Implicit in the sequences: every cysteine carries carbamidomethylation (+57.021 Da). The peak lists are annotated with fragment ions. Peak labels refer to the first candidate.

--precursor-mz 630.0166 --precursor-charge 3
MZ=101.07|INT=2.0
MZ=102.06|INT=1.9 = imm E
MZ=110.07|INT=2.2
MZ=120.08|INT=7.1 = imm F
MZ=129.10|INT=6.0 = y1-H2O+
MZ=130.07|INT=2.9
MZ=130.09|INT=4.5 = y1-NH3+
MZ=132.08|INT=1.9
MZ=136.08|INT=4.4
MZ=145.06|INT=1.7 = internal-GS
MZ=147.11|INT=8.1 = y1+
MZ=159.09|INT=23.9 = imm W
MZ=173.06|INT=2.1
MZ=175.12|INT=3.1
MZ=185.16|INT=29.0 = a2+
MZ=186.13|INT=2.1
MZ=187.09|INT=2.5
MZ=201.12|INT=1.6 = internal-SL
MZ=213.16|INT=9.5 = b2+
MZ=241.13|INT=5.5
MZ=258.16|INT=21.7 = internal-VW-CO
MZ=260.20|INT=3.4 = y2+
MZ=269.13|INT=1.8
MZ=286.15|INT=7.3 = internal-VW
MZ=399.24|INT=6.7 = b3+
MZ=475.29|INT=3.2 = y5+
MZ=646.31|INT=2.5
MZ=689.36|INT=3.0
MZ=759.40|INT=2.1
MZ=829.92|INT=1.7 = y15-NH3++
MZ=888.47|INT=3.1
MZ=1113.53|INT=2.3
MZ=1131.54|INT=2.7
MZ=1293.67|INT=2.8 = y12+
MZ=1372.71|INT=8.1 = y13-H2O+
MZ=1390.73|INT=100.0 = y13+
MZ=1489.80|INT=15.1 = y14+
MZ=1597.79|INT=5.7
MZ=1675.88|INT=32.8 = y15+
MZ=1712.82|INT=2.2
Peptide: LVWVPSERLGFEAGSLK - 90%
Chemical formula: C88H138N22O24
Calculated mass: 1887.0254 Da
Mass error: +1.3 ppm
Matched intensity: 85%
Backbone bonds with an ion: 7 of 16
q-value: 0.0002
Observed mass: 1887.028 Da
Order not fixed by the main ion series: L1-V2, S6-E12, A13-S15

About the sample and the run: In terms of species, the sample is from Danio rerio. Recorded for this sample: material: larval heads. Cleavage enzyme: trypsin. The measurements were made on Q Exactive. Note that fragments of known charge are reported as if singly charged.